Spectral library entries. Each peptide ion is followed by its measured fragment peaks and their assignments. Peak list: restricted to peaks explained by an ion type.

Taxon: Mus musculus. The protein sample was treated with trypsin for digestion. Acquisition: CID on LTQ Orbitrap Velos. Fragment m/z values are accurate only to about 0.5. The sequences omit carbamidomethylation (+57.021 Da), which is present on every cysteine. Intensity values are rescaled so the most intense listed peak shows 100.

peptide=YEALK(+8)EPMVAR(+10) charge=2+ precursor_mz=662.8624
• [712.42]=100 [y6]
• [583.38]=98 [y5]
• [848.58]=70 [y7]
• [364.29]=33 [b3]
• [584.44]=29 [y5 13C]
• [293.29]=25 [b2]
• [849.63]=23 [y7 13C]
• [713.48]=23 [y6 13C]
• [961.74]=17 [y8]
• [581.46]=16 [y10 2+]
• [742.53]=15 [b6]
• [516.93]=14 [y9 2+]
• [1032.81]=13 [y9]
• [265.23]=12 [a2]
• [694.57]=7 [y6-H2O]
• [477.44]=7 [b4]
• [425.02]=6 [y7 2+]
• [365.27]=6 [b3 13C]
• [962.74]=6 [y8 13C]
• [743.52]=6 [b6 13C]
• [449.36]=5 [a4]
• [1140.63]=5 [b10]
• [1033.84]=4 [y9 13C]
• [724.56]=4 [b6-H2O]
How sure: 99%

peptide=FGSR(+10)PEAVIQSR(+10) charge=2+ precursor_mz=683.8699
• [909.69]=100 [y8]
• [910.65]=39 [y8 13C]
• [854.59]=33 [b8]
• [458.35]=20 [b4]
• [967.63]=16 [b9]
• [855.61]=11 [b8 13C]
• [513.28]=11 [y4]
• [612.49]=11 [y5]
• [968.69]=10 [b9 13C]
• [529.41]=10 [y9-H2O 2+]
• [1095.69]=9 [b10]
• [826.59]=9 [a8]
• [755.55]=8 [b7]
• [939.68]=8 [a9]
• [891.69]=8 [y8-H2O]
• [1182.76]=7 [b11]
• [1096.80]=7 [b10 13C]
• [440.37]=7 [b4-H2O]
• [738.55]=5 [b7-NH3]
• [1183.68]=5 [b11 13C]
• [459.31]=5 [b4 13C]
• [382.27]=4 [y3-H2O]
• [400.29]=4 [y3]
• [1067.72]=4 [a10]
• [756.52]=4 [b7 13C]
How sure: 99%